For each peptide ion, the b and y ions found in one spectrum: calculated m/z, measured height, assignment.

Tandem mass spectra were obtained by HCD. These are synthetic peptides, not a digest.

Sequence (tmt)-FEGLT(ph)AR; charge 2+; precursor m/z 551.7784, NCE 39
175.119 100 y1
246.156 56 y2
377.239 24 b1
506.281 38 b2
563.303 42 b3
676.387 25 b4

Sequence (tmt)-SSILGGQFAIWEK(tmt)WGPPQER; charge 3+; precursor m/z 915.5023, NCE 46
175.119 48 y1
304.162 6 y2
317.202 43 b1
342.177 2 y6^2+
404.234 100 b2
432.220 2 y3
517.318 83 b3
529.273 16 y4
613.846 2 y8^2+
626.326 26 y5
630.402 51 b4
683.347 28 y6
687.424 27 b5
744.445 25 b6
771.407 2 y10^2+
869.426 14 y7
872.504 46 b7
1019.572 12 b8
1090.609 12 b9
1226.684 5 y8
1355.727 3 y9
1541.806 3 y10

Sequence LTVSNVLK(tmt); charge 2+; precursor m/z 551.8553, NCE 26
215.139 13 b2
314.207 2 b3
376.276 38 y1
395.255 2 y5^2+
401.239 3 b4
444.789 6 y6^2+
489.360 100 y2
495.313 2 y7^2+
515.282 3 b5
588.428 24 y3
614.351 11 b6
702.471 21 y4
789.503 42 y5
888.572 9 y6

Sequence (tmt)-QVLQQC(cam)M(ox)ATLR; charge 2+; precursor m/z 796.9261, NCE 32
175.119 56 y1
288.203 6 y2
358.229 100 b1
389.251 10 y3
457.297 68 b2
460.288 11 y4
570.381 56 b3
698.440 38 b4
767.354 10 y6
826.498 32 b5
895.412 7 y7
986.529 21 b6
1023.471 15 y8
1136.555 24 y9
1204.602 5 b8
1235.624 21 y10

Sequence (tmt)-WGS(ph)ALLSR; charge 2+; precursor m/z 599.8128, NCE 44
175.119 100 y1
262.151 28 y2
375.235 16 y3
416.250 32 b1
473.271 13 b2
488.319 11 y4
559.356 21 y5
824.391 4 b5

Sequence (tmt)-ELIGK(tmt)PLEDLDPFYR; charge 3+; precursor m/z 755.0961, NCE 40
175.119 17 y1
338.182 3 y2
359.213 20 b1
472.297 17 b2
500.334 13 b5^2+
582.303 100 y4
585.381 8 b3
605.402 3 b7^2+
642.402 5 b4
669.924 3 b8^2+
727.437 14 b9^2+
783.979 2 b10^2+
810.414 4 y6
841.492 18 b11^2+
925.441 1 y7
999.660 1 b5
1264.621 5 y10

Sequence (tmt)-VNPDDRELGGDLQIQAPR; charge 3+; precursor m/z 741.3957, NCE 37
172.108 2 y3^2+
175.119 12 y1
272.172 22 y2
329.239 33 b1
343.209 13 y3
443.282 42 b2
463.748 12 b6^2+
471.267 12 y4
528.270 7 b7^2+
540.334 2 b3
584.352 12 y5
584.812 4 b8^2+
613.322 2 b9^2+
641.833 3 b10^2+
655.361 80 b4
699.347 69 b11^2+
712.410 9 y6
726.900 55 y13^2+
755.889 12 b12^2+
770.388 22 b5
784.413 100 y14^2+
819.918 36 b13^2+
825.494 43 y7
841.926 1 y15^2+
876.460 9 b14^2+
890.453 8 y16^2+
926.489 3 b6
940.489 14 b15^2+
947.474 11 y17^2+
976.008 5 b16^2+
997.543 10 y9
1024.534 4 b17^2+
1054.564 19 y10
1167.648 7 y11
1296.691 6 y12